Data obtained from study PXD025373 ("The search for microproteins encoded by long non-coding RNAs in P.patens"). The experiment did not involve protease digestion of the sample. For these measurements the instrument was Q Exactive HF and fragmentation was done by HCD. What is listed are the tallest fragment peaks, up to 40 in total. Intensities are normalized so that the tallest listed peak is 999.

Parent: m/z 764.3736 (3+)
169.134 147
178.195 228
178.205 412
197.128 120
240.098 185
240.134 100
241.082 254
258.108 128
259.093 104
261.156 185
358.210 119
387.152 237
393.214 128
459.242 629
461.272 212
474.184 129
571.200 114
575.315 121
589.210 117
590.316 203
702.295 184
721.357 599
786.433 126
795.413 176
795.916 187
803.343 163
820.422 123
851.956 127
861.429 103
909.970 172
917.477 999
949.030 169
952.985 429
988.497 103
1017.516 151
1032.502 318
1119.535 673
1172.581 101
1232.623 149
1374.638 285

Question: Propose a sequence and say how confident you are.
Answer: [Acetyl]-SEQSDLTQKISDPVMETVNK (0.99)

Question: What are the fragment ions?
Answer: 261.156 y2+, 461.272 y4+, 590.316 y5+, 721.357 y6+, 820.422 y7+, 917.477 y8+, 459.242 y8++, 1032.502 y9+, 1119.535 y10+, 1232.623 y11+, 795.413 y14++, 851.956 y15++, 952.985 y17++, 259.093 b2+, 387.152 b3+, 474.184 b4+, 589.210 b5+, 702.295 b6+, 803.343 b7+, 1172.581 b10+, 1374.638 b12+, 241.082 b2-H2O+, 571.200 b5-H2O+, 169.134 internal PV-CO, 197.128 internal PV, 240.098 internal EQ-H2O, 258.108 internal EQ, 358.210 internal TQK, 795.916 y14++ 13C

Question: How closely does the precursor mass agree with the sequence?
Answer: Error in ppm: -0.4 (calculated m/z 764.3739).

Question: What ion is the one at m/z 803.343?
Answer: m/z: 803.343 | Ion: b7+ | Description: the first 7 residues (SEQSDLT), charge 1+

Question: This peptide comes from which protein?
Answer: Reticulon-like protein (LOC112280554, A0A2K1KW69), residues 2 to 21.

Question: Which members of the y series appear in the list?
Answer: y2, y4, y5, y6, y7, y8, y9, y10, y11, y14, y15 and y17.